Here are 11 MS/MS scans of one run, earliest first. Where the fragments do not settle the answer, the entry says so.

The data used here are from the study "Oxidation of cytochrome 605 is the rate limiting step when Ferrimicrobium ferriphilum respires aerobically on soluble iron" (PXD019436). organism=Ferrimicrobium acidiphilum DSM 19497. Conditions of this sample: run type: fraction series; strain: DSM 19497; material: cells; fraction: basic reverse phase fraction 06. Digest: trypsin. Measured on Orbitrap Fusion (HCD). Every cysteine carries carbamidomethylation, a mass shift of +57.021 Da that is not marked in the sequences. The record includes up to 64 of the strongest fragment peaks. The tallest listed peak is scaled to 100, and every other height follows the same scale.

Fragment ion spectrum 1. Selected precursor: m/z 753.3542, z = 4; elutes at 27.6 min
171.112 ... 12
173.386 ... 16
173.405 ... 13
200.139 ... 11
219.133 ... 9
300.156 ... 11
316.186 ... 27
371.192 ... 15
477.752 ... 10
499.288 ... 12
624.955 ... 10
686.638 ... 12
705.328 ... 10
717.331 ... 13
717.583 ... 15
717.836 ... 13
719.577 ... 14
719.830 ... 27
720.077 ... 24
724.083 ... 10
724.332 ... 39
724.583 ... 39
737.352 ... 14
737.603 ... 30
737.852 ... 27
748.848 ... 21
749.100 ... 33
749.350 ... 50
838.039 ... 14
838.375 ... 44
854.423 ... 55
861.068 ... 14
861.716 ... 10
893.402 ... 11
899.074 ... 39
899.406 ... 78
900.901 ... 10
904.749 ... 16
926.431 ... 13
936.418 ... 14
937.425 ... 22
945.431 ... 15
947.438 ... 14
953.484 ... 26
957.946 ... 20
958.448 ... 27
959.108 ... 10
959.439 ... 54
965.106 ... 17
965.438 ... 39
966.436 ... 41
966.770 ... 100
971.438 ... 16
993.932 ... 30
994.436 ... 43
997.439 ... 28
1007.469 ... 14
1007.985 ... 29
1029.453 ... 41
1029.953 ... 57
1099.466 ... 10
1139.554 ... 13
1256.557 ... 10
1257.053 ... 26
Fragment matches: 171.112 b2, 200.139 int(AK), 219.133 y2, 300.156 b3, 316.186 y3, 371.192 b4, 499.288 b5, 686.638 y18+++, 705.328 y6, 737.352 parent-CH4SO++++, 737.603 parent-CH4SO++++ iso1, 737.852 parent-CH4SO++++ iso2, 748.848 parent-H2O++++, 749.100 parent-NH3++++, 749.350 parent-NH3++++ iso1, 838.039 y22+++, 854.423 b8, 899.074 b24+++, 899.406 b17-H2O++, 900.901 y15++, 936.418 y16++, 947.438 y25+++, 953.484 b9, 957.946 b18++, 958.448 b18++ iso1, 965.106 b26+++, 965.438 b26+++ iso1, 966.436 y26+++, 966.770 y26+++ iso1, 993.932 y17++, 994.436 y17++ iso1, 997.439 y8, 1007.469 b19++, 1029.453 y18++, 1029.953 y18++ iso1, 1139.554 b11, 1256.557 y22++, 1257.053 y22++ iso1
Leading candidate: LGEAKPEEVADAM(+15.99)THYGVVYEHHDPTV (confidence 99%)
Error: +2.1 ppm
Cleavages seen: 16 of 26
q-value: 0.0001
Precursor neutral mass: 3009.388 Da

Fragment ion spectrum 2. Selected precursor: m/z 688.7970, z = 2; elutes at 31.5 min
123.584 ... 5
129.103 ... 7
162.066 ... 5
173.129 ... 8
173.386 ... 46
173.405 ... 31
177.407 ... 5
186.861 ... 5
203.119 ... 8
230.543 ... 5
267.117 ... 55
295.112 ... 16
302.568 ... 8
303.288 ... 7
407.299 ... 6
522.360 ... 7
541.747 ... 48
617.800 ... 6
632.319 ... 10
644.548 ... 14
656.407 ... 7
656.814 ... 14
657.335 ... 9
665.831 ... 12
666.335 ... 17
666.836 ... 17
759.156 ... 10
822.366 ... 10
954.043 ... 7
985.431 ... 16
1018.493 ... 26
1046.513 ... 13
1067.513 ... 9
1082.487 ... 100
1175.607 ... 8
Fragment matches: 267.117 a2, 295.112 b2, 541.747 y8++, 822.366 y6, 985.431 y7, 1018.493 y8-CH4SO, 1082.487 y8
Leading candidate: M(+15.99)FPYELEM(+15.99)ER (confidence 90%)
Error: +0.5 ppm
Cleavages seen: 3 of 9
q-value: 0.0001
Precursor neutral mass: 1375.579 Da

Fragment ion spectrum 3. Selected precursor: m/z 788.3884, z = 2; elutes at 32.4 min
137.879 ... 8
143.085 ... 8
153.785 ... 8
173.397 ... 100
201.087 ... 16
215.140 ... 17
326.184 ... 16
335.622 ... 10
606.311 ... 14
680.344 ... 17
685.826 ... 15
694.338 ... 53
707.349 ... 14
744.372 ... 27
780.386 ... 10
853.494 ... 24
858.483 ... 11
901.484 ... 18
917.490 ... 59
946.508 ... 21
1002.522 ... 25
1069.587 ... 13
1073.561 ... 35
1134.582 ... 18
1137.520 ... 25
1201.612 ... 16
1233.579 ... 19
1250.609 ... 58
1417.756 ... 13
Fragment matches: 215.140 a2, 606.311 y5, 707.349 y6, 853.494 y8-CH4SO, 917.490 y8
Leading candidate: ELAETDPLTGLM(+15.99)NR (confidence 60%)
Precursor neutral mass: 1574.762 Da

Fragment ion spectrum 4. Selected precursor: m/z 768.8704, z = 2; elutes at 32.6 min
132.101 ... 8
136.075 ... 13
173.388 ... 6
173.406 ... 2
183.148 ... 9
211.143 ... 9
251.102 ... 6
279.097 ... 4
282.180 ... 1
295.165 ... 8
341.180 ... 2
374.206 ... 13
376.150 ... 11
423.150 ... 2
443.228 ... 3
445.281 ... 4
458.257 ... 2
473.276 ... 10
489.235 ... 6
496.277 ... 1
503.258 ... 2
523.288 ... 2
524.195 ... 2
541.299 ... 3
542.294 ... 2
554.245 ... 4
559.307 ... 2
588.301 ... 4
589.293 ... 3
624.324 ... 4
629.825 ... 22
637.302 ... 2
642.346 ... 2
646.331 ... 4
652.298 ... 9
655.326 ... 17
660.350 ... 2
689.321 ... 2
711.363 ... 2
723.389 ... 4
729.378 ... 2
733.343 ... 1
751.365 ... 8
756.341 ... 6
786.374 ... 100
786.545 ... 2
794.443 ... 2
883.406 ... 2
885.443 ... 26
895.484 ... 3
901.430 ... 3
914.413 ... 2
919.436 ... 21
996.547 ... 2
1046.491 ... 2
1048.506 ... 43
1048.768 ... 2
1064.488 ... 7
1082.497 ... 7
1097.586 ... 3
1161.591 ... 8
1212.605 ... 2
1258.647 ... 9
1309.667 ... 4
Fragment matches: 136.075 Imm-Y, 183.148 int(PI-CO), 211.143 int(PI), 251.102 a2, 279.097 b2, 374.206 int(YPI), 376.150 b3, 443.228 y8++, 473.276 int(PIYV), 489.235 b4, 503.258 y4, 629.825 y11++, 652.298 b5, 689.321 y6, 711.363 y12++, 751.365 b6, 786.374 y7, 885.443 y8, 1048.506 y9, 1161.591 y10, 1258.647 y11
Leading candidate: DYPIYVPGEQAER (confidence 99%)
Error: +0.4 ppm
Cleavages seen: 8 of 12
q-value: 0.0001
Precursor neutral mass: 1535.726 Da

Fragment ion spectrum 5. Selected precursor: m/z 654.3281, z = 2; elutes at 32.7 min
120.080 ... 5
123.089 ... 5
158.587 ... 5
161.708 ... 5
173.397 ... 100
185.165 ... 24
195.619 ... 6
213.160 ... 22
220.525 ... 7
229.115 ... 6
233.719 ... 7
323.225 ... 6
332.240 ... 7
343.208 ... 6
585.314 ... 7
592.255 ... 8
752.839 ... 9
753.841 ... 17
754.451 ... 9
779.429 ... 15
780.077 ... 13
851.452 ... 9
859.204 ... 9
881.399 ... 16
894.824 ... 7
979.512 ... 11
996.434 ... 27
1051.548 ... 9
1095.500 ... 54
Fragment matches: 120.080 Imm-F, 185.165 a2, 213.160 b2, 881.399 y7, 996.434 y8, 1095.500 y9
Leading candidate: IVVDSFDEIDR (confidence 90%)
Error: +0.9 ppm
Cleavages seen: 3 of 10
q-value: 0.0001
Precursor neutral mass: 1306.642 Da

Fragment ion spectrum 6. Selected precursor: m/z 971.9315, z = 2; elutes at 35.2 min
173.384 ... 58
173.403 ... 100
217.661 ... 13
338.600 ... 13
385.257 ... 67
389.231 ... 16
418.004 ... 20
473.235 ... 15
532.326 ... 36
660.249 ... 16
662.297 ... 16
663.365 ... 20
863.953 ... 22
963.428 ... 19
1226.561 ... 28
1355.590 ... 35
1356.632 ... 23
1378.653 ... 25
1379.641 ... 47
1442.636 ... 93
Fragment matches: 385.257 y3, 532.326 y4, 663.365 y5, 963.428 parent-NH3++, 1226.561 y10, 1355.590 y11, 1442.636 y12
Leading candidate: GQSDISEDEM(+15.99)TAMFPLR (confidence 90%)
Error: +1.9 ppm
Cleavages seen: 6 of 16
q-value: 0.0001
Precursor neutral mass: 1941.848 Da

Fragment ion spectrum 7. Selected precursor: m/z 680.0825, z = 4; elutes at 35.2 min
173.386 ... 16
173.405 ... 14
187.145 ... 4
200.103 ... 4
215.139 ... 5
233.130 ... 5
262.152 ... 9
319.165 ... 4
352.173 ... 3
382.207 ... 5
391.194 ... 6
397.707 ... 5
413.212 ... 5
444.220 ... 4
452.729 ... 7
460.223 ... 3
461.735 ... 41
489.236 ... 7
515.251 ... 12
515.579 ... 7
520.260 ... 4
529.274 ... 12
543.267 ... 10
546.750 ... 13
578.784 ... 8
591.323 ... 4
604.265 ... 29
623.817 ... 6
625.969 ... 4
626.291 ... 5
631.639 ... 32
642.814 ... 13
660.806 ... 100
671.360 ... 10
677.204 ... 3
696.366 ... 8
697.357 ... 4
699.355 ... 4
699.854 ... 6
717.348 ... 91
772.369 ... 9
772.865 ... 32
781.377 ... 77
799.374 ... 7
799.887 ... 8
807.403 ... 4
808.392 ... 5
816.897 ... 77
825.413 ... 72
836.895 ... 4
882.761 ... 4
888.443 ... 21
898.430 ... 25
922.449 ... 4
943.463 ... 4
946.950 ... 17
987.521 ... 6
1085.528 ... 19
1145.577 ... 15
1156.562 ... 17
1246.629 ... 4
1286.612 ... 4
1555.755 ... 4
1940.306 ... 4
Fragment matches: 262.152 y2, 382.207 b5, 413.212 b9++, 452.729 b10-H2O++, 461.735 b10++, 543.267 b11++, 578.784 b12++, 642.814 b13++, 696.366 b8, 699.355 b14++, 699.854 b14++ iso1, 772.369 y13-NH3++, 772.865 y13-NH3++ iso1, 807.403 b9-H2O, 808.392 b9-NH3, 825.413 b9, 1085.528 b11, 1156.562 b12
Leading candidate: AGGPVKGEEPYAQLIDDVTRDDQSR via the M+1 peak (confidence 80%)
Precursor neutral mass: 2716.301 Da (M+1 peak)

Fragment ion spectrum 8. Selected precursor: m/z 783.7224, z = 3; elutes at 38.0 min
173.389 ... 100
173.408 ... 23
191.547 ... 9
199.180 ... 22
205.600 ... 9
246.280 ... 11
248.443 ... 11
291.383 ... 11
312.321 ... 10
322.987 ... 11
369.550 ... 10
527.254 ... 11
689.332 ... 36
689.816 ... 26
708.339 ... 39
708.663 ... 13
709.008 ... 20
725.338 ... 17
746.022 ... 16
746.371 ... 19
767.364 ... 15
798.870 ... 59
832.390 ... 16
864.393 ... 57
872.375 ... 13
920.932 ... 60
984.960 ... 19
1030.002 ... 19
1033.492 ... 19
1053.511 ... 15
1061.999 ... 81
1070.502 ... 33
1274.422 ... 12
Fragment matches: 199.180 a2, 689.332 y19+++, 689.816 y13++, 708.339 y20+++, 725.338 y14++, 798.870 y15++, 832.390 y16-CH4SO++, 864.393 y16++, 920.932 y17++, 984.960 y18++, 1030.002 y20-CH4SO++, 1033.492 y19++, 1061.999 y20++, 1070.502 y9
Leading candidate: LLGPQLMFAGGGHPTTAWYGM(+15.99)K (confidence 90%)
Error: +0.3 ppm
Cleavages seen: 9 of 21
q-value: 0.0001
Precursor neutral mass: 2348.145 Da

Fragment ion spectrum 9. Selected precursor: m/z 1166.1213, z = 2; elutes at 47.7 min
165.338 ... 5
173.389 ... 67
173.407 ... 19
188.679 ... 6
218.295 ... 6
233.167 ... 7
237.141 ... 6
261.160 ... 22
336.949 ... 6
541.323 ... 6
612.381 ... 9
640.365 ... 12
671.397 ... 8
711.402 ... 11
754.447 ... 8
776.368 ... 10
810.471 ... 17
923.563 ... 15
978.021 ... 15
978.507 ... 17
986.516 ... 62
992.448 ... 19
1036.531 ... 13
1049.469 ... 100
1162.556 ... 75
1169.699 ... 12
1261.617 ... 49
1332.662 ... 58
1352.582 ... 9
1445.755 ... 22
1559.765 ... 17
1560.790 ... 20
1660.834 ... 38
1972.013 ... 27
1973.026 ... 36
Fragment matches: 233.167 a2, 261.160 b2, 640.365 int(PTLTNL), 754.447 b7-H2O, 776.368 y6, 986.516 y18++, 992.448 y8, 1049.469 y9, 1162.556 y10, 1169.699 b11, 1261.617 y11, 1332.662 y12, 1445.755 y13, 1559.765 y14, 1660.834 y15
Leading candidate: LFVPTLTNLAVIGTDTEWGQR (confidence 99%)
Error: +0.4 ppm
Cleavages seen: 11 of 20
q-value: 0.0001
Precursor neutral mass: 2330.228 Da

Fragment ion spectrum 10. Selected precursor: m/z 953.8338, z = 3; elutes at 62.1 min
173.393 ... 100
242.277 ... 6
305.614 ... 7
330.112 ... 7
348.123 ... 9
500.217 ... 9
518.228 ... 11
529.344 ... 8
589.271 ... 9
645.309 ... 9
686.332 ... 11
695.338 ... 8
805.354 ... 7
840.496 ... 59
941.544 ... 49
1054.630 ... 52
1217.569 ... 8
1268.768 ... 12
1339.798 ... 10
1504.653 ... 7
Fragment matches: 330.112 b3-H2O, 348.123 b3, 500.217 b5-H2O, 518.228 b5, 529.344 y5, 589.271 b6, 840.496 y8, 941.544 y9, 1054.630 y10, 1217.569 b12, 1268.768 y12, 1339.798 y13
Leading candidate: EAM(+15.99)VAADVDSIVATMATLLTPVDVAAIR (confidence 90%)
Error: +0.9 ppm
Cleavages seen: 10 of 27
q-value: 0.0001
Precursor neutral mass: 2858.480 Da

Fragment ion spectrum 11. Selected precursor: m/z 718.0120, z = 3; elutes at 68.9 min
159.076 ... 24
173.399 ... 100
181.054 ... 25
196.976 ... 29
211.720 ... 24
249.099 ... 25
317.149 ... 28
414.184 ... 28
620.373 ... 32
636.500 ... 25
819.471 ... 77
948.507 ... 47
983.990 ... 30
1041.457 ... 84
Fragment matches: 159.076 a2, 620.373 y5, 819.471 y7, 948.507 y8, 1041.457 b10
Leading candidate: DAIDGHTTTEYEAQINFVK (confidence 60%)
Precursor neutral mass: 2151.014 Da